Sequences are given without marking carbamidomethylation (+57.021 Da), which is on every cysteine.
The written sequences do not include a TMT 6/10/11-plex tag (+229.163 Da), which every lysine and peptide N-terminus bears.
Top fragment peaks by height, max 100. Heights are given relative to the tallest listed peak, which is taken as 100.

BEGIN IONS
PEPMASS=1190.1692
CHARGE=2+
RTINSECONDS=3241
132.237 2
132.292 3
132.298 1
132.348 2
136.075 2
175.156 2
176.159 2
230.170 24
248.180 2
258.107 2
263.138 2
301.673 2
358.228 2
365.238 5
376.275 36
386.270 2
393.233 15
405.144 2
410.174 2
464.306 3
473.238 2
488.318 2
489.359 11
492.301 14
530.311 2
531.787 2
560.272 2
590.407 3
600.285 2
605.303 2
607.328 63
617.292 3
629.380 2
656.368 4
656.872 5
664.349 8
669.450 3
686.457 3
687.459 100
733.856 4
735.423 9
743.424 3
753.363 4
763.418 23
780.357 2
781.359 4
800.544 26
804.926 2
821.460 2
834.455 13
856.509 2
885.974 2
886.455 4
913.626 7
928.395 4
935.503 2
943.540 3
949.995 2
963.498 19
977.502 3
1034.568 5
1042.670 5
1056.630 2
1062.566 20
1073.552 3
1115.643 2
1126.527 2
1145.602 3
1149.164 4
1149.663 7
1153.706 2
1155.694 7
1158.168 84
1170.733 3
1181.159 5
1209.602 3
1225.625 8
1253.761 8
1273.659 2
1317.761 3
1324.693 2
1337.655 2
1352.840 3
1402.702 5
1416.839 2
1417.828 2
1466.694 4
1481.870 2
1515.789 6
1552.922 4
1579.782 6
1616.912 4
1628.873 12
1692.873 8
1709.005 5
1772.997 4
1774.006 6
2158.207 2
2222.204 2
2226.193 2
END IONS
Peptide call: YVDGVAEVM(ox)QEILPTLK, 99%
Molecular formula: C102[13C]8H181N21[15N]2O32S | Calculated monoisotopic mass: 2378.3173 Da | Mass error: +2.8 ppm | Matched intensity: 81% | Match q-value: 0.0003 | Source protein: Tripartite tricarboxylate transporter substrate binding protein (DQK91_02585, A0A6P1ZQS4) | Protein positions: 299-315 | Species: Oceanidesulfovibrio marinus | Observed mass: 2378.324 Da
Peak assignments: imm(Y) (136.08); whole tag (230.17); internal QE (258.11); a1+ (365.24); y1+ (376.28); b1+ (393.23); internal M(ox)QE (405.14); a2+ (464.31); y2+ (489.36); b2+ (492.30); y3+ (590.41); b3+ (607.33); b4+ (664.35); y4-H2O+ (669.45); y4+ (687.46); a5+ (735.42); b5+ (763.42); y5+ (800.54); b6+ (834.46); y6+ (913.63); a7+ (935.50); b7+ (963.50); a8+ (1034.57); y7+ (1042.67); b8+ (1062.57); b9-CH4SO+ (1145.60); y8-NH3+ (1153.71); parent-CH4SO++ (1158.17); y8+ (1170.73); parent-H2O++ (1181.16); b9+ (1209.60); y9-CH4SO+ (1253.76); b10-CH4SO+ (1273.66); y9+ (1317.76); b10+ (1337.66); y10-CH4SO+ (1352.84); b11-CH4SO+ (1402.70); y10+ (1416.84); b11+ (1466.69); y11-CH4SO+ (1481.87); b12-CH4SO+ (1515.79); y12-CH4SO+ (1552.92); b12+ (1579.78); y12+ (1616.91); b13-CH4SO+ (1628.87); b13+ (1692.87); y14-CH4SO+ (1709.01); y14+ (1773.00); y14+ isotope (1774.01)

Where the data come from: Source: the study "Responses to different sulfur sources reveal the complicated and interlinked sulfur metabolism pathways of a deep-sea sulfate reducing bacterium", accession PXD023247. Species: Oceanidesulfovibrio marinus. Conditions of this sample: run type: fraction series; strain: CS1; material: cells. Digestion of the proteins employed trypsin. Precursors were fragmented using HCD; instrument: Q Exactive Plus.